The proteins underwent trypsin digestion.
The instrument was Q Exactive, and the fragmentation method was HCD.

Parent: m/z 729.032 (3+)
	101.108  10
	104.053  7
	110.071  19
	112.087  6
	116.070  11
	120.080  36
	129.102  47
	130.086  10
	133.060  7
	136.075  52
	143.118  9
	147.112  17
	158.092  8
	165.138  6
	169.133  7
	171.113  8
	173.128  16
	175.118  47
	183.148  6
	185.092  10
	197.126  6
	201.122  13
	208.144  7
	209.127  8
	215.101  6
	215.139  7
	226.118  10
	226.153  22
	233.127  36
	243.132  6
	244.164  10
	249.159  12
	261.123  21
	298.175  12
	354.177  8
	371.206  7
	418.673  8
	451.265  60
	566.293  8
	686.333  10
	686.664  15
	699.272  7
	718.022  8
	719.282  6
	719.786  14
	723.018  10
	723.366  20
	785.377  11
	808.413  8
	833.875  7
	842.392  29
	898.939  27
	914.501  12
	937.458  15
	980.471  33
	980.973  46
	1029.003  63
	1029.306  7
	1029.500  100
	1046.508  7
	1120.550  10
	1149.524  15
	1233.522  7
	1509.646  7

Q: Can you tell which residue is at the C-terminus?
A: Arginine, written R.

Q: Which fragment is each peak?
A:
  101.11 a1
  112.09 imm R-NH3
  136.08 imm Y
  158.09 y1-NH3
  175.12 y1
  208.14 b2-H2O
  209.13 b2-NH3
  215.14 int. EI-CO
  226.15 b2
  233.13 int. PY-CO
  243.13 int. EI
  261.12 int. PY
  371.21 b3-H2O
  451.27 y3
  566.29 y4
  686.33 y16³⁺
  686.66 y16³⁺+i
  723.02 precursor-H2O³⁺
  723.37 precursor-NH3³⁺
  785.38 y12²⁺
  808.41 y6
  833.88 y13-NH3²⁺
  842.39 y13²⁺
  898.94 y14²⁺
  937.46 y7
  980.47 y15²⁺
  980.97 y15²⁺+i
  1029.00 y16²⁺
  1029.50 y16²⁺+i
  1149.52 y9

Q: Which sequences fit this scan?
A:
- KPYLNYTRPDEEIDYLR - 99%